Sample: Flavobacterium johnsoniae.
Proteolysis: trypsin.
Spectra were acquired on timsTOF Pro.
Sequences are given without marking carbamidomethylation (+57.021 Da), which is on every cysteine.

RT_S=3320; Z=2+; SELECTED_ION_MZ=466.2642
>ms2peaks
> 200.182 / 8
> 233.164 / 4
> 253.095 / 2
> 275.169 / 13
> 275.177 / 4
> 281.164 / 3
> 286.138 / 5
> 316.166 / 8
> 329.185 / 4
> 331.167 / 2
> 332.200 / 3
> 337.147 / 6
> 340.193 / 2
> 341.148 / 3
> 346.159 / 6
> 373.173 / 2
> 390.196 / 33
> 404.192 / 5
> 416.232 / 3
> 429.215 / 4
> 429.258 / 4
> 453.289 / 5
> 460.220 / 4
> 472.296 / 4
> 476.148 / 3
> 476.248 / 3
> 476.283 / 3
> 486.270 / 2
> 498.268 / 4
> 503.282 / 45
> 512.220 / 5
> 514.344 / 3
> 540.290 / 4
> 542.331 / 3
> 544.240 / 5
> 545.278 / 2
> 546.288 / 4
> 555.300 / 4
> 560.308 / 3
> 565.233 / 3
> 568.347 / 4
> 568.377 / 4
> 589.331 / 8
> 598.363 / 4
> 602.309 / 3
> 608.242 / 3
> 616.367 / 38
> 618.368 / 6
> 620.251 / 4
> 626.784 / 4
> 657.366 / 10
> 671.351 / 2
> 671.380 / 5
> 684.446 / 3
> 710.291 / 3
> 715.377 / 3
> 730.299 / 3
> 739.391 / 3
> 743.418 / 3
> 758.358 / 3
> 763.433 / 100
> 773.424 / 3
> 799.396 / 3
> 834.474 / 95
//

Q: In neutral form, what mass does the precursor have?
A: That works out to 930.514 Da: (m/z − 1.00728) × 2.

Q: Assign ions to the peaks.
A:
275.169 y3
390.196 y4
503.282 y5
616.367 y6
763.433 y7
834.474 y8
316.166 b3
429.258 b4
542.331 b5
657.366 b6
373.173 y4-NH3
598.363 y6-H2O
286.138 int. LDG
332.200 int. AFI

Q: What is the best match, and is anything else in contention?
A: PAFILDGAK
How sure: very high
Other contenders: none found

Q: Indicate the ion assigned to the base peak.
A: Ion y7 is the peak at m/z 763.433: the last 7 residues (FILDGAK), charge 1+.

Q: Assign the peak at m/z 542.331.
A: The annotation at m/z 542.331 is b5, which stands for the first 5 residues (PAFIL), charge 1+.

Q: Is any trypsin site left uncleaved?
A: There are none.